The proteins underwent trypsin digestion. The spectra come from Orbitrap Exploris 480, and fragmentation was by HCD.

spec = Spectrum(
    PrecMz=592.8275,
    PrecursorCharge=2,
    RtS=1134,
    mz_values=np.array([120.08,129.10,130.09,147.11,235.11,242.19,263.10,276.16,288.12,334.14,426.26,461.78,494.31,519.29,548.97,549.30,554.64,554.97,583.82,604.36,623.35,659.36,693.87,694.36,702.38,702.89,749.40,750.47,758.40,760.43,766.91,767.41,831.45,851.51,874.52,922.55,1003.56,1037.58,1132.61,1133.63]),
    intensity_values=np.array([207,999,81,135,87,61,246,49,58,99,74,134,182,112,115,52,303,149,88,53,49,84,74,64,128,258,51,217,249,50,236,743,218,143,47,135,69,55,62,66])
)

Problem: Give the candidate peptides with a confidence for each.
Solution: FDATGAKPHLK
Match confidence: confident

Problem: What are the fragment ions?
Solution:
y1-H2O+	129.10
b2+	263.10
y7+	750.47
imm F	120.08
y4+	494.31
y8+	851.51
y9+	922.55
y1+	147.11
y9++	461.78
y10++	519.29
b3+	334.14
precursor-H2O++	583.82
a2+	235.11
y1-NH3+	130.09
y8++	426.26
y2-H2O+	242.19
DAT internal	288.12
y10+	1037.58

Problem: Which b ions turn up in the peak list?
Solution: b2 and b3.

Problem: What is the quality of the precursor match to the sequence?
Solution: Compared with the calculated m/z (592.8248), the error amounts to +4.6 ppm.

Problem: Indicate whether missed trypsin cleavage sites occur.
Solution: No missed cleavages.

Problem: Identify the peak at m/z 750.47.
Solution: At m/z 750.47 the ion is y7+, which denotes the last 7 residues (GAKPHLK), charge 1+.